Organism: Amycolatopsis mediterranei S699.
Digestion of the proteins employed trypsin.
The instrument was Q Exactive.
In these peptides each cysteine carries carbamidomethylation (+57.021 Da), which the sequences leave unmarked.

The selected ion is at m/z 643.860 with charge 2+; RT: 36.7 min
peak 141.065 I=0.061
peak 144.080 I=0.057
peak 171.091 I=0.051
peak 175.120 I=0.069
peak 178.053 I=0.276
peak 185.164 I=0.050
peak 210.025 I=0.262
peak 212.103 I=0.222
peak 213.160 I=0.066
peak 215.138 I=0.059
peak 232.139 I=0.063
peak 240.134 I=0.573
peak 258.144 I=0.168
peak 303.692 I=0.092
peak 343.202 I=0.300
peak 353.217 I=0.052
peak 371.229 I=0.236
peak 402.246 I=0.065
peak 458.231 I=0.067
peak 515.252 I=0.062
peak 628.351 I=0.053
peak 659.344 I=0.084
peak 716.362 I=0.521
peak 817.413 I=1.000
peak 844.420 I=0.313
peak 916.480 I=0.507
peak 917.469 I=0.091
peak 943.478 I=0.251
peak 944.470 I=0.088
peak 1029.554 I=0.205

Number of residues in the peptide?
14 residues long.

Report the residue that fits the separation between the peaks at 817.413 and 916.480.
gap=99.067; residue=valine (V); residue mass=99.068

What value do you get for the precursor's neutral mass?
The neutral mass is 1285.705 Da, from (m/z − 1.00728) × 2.

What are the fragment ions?
b2-H2O (141.065); y1 (175.120); int(VL-CO) (185.164); int(VL) (213.160); y2 (232.139); b3-H2O (240.134); b3 (258.144); b4-H2O (353.217); b4 (371.229); y4 (402.246); y7 (659.344); y8 (716.362); y9 (817.413); y10 (916.480); y11 (1029.554)

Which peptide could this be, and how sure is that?
* GTVLVTGGAEGLGR	very strong